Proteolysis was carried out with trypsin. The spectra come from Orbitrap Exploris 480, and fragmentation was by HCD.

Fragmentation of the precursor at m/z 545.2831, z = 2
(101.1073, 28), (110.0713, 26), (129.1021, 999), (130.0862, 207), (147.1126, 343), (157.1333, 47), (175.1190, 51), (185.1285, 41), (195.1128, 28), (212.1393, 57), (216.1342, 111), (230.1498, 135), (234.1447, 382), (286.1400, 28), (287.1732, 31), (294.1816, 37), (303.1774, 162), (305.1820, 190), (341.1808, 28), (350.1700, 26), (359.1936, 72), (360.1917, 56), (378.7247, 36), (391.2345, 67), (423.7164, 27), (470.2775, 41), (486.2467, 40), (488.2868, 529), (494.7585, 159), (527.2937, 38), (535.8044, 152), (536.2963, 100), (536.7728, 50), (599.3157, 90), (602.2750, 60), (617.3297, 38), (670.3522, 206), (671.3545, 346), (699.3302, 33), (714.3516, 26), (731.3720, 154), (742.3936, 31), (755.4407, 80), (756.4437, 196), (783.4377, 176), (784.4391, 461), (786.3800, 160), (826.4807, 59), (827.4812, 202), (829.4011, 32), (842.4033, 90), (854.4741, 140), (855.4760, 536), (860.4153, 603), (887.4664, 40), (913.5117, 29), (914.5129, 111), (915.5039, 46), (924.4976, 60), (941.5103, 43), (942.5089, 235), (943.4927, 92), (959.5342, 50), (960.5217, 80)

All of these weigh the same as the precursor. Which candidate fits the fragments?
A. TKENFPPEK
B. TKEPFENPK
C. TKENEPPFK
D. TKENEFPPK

C, which is TKENEPPFK. Matched b and y ion counts: 7 for A, 6 for B, 13 for C and 9 for D.

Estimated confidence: very high, 99%
Identified fragments: 147.1126 (y1), 294.1816 (y2), 391.2345 (y3), 488.2868 (y4), 617.3297 (y5), 731.3720 (y6), 860.4153 (y7), 494.7585 (y8 2+), 230.1498 (b2), 359.1936 (b3), 602.2750 (b5), 699.3302 (b6), 350.1700 (b6 2+), 129.1021 (y1-H2O), 130.0862 (y1-NH3), 470.2775 (y4-H2O), 599.3157 (y5-H2O), 714.3516 (y6-NH3), 842.4033 (y7-H2O), 486.2467 (y8-NH3 2+), 212.1393 (b2-H2O), 341.1808 (b3-H2O), 536.7728 (precursor-NH3 2+), 101.1073 (immonium K)
Likely interfering peptide: ALREEAIASK (2+), giving 185.1285 (b2), 234.1447 (y2), 305.1820 (y3), 670.3522 (b6), 783.4377 (b7), 854.4741 (b8), 941.5103 (b9)